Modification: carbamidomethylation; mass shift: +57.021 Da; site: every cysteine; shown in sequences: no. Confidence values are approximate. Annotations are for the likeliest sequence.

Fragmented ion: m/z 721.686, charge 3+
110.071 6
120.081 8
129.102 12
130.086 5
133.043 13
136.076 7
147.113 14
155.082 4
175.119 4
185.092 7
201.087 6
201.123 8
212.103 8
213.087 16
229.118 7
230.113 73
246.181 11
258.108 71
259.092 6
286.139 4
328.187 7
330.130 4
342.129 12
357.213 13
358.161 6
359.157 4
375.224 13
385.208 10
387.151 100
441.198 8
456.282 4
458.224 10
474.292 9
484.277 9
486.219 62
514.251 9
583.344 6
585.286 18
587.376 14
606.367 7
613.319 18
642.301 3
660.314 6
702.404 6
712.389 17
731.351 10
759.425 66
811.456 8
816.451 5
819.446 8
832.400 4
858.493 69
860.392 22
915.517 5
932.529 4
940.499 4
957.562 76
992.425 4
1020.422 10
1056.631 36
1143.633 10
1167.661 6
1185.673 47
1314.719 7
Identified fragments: [(129.102, "y1-H2O"), (130.086, "y1-NH3"), (133.043, "C(cam) immonium"), (147.113, "y1"), (642.301, "b5-H2O"), (660.314, "b5"), (731.351, "b6"), (819.446, "y7"), (832.400, "a7"), (860.392, "b7"), (932.529, "y8"), (992.425, "a8"), (1020.422, "b8"), (1143.633, "y10")]
Top candidate: RCELTAECPNLTESLLEK (90%)
Molecular formula: C89H151N25O33S2; Calculated monoisotopic mass: 2162.0348 Da; Matched intensity: 12%; Backbone bonds with an ion: 7 of 17; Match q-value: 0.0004; Source protein: Beta-crystallin B3 (CRYBB3, P19141); Species: Bos taurus; Measured neutral mass: 2162.036 Da; Stretches of unproven order: R1-T5, P9-N10, T12-E17

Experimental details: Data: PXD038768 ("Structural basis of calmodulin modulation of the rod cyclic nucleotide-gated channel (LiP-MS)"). organism=Bos taurus. The proteins were cleaved with trypsin. Mass spectrometer: Orbitrap Exploris 480. Fragmentation method: HCD.